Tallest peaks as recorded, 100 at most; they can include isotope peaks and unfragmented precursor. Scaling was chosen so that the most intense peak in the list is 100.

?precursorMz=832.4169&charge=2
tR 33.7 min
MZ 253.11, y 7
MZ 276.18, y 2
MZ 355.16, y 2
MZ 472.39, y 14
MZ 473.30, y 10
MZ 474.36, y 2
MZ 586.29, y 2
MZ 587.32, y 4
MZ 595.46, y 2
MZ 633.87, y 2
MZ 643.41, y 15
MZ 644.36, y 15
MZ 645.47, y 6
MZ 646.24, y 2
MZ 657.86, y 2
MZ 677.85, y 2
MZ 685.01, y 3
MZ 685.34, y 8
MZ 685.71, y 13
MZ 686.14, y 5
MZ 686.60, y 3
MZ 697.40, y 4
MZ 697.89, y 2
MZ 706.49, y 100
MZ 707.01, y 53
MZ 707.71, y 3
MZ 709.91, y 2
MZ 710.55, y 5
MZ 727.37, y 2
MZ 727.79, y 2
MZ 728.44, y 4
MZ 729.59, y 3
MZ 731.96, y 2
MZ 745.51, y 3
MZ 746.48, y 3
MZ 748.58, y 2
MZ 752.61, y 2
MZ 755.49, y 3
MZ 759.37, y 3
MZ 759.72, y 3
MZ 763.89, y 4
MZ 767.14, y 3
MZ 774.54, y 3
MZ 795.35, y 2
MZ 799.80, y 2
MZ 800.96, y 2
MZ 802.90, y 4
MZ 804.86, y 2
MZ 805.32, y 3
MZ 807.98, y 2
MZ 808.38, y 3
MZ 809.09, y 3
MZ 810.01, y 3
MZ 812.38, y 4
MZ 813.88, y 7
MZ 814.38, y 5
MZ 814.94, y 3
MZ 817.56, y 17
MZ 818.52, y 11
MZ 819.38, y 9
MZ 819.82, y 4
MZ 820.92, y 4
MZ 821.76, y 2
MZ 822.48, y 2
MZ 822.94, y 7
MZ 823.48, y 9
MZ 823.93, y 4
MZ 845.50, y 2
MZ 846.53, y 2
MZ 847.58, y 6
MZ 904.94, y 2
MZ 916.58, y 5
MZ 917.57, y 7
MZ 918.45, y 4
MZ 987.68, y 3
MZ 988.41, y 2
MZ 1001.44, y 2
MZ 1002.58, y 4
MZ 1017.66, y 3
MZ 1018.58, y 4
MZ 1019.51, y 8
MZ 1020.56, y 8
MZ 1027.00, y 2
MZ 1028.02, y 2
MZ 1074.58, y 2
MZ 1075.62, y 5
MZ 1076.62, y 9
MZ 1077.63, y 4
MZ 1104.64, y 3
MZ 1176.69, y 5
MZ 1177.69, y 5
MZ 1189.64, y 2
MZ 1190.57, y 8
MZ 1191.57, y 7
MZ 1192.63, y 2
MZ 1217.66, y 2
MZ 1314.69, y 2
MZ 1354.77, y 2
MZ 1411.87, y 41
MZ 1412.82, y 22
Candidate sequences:
1. HDPPLSSIPC[Carbamidomethyl]LHYK [0.99]
Modified residues: carbamidomethylation on C10 | Formula: C75H114N20O21S | Monoisotopic mass: 1662.8188 Da | Precursor mass error: +0.3 ppm | Bonds covered: 5 of 13 | Protein match: Microprocessor complex subunit DGCR8 (DGCR8, Q8WYQ5)
Fragment annotation:
  817.56 y6
  1017.66 y8
  1314.69 y11
  1411.87 y12
  706.49 y12^2
  253.11 b2
  847.58 b8
  1354.77 b12
  1076.62 a10
  823.48 p-H2O^2
  818.52 y6 13C
  1412.82 y12 13C

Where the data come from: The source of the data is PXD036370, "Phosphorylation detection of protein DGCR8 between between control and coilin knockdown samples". This one is from Homo sapiens. The study identifies and quantifies phosphorylated peptides of the protein DGCR8 in control cells and in cells with coilin knocked down. DGCR8 was isolated as a band on an SDS-PAGE gel, digested in the gel and analysed by LC-MS/MS. There is one run per condition. Recorded for this sample: material: DGCR8 protein gel band; genotype: control; extract: in-gel tryptic digest. Digestion: trypsin. Instrument: Orbitrap Fusion (fragmentation by CID). Fragment masses are of low resolution, good to about 0.5 m/z.